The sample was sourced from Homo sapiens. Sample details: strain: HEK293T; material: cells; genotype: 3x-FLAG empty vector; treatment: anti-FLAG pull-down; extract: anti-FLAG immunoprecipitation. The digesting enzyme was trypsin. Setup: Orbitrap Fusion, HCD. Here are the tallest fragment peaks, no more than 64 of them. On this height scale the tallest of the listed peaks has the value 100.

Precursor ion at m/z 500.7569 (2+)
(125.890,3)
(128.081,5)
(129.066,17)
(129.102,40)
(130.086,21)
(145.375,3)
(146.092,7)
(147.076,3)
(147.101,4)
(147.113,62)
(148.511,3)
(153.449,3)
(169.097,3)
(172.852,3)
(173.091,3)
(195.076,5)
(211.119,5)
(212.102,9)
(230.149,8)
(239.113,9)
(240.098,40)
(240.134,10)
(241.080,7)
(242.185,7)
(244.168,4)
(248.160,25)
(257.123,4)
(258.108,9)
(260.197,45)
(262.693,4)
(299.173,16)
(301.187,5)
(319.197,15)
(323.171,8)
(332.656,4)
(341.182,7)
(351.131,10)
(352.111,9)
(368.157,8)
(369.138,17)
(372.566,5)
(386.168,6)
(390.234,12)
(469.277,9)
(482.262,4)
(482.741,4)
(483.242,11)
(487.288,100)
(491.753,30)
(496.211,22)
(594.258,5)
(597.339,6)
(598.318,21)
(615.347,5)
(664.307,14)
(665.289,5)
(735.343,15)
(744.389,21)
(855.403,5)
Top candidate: QQEQPAATK (near certain)
Precursor error: +0.7 ppm
Share of listed intensity explained: 75%
Protein's organism: Homo sapiens
Assigned peaks: 487.288 [y5]; 147.113 [y1]; 129.102 [y1-H2O]; 240.098 [b2-NH3]; 491.753 [prec-H2O^2]; 248.160 [y2]; 496.211 [b4-H2O]; 744.389 [y7]; 598.318 [y6-NH3]; 130.086 [y1-NH3]; 369.138 [b3-NH3]; 299.173 [y6-H2O^2]; 735.343 [b7-H2O]; 319.197 [y3]; 664.307 [b6-H2O]; 390.234 [y4]; 240.134 [PAA internal]; 258.108 [QE internal]; 469.277 [y5-H2O]; 239.113 [b2-H2O]; 368.157 [b3-H2O]; 230.149 [y2-H2O]; 341.182 [PAAT internal]; 386.168 [b3]; 597.339 [y6-H2O]; 665.289 [b6-NH3]; 615.347 [y6]; 301.187 [y3-H2O]; 594.258 [b5-NH3]; 257.123 [b2]; 169.097 [PA internal]; 173.091 [AT internal]